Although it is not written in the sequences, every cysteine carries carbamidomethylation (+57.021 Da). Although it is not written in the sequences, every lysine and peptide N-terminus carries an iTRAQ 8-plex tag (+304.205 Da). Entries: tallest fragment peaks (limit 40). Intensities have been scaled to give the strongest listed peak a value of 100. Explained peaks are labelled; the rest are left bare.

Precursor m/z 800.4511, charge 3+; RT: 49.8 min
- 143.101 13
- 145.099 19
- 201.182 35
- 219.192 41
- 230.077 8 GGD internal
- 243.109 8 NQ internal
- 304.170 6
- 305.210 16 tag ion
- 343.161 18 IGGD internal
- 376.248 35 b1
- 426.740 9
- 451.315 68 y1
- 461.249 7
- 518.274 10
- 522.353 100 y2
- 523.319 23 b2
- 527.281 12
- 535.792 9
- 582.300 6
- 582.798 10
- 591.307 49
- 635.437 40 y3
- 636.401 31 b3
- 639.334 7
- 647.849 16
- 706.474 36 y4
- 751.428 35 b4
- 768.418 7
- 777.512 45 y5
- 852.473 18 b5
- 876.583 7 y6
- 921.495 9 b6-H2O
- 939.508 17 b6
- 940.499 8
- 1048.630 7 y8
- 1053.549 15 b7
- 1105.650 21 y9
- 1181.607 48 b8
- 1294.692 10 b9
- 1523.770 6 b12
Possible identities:
1) AFLDTSNQIGGDVAAIAK (confidence 99%)
Modifications: only the fixed ones | Elemental formula: C92[13C]14H175N27[15N]2O33 | Calculated monoisotopic mass: 2398.3317 Da | Error: -0.1 ppm | Explained intensity: 70% | Bonds covered: 16 of 17 | Protein: Adenylyl cyclase-associated protein (C7M84_004819, A0A3R7PMB6) | Position in protein: 110-127 | Species: Penaeus vannamei | Residues whose order the peaks leave open: G11-D12

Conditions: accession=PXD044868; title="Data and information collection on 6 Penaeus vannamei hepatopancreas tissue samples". The origin of the sample is Penaeus vannamei. Sample conditions: material: hepatopancreas; treatment: white spot syndrome virus infection; time: 12 h post infection. Peptides were generated by digestion with trypsin. Note that the instrument was Q Exactive HF.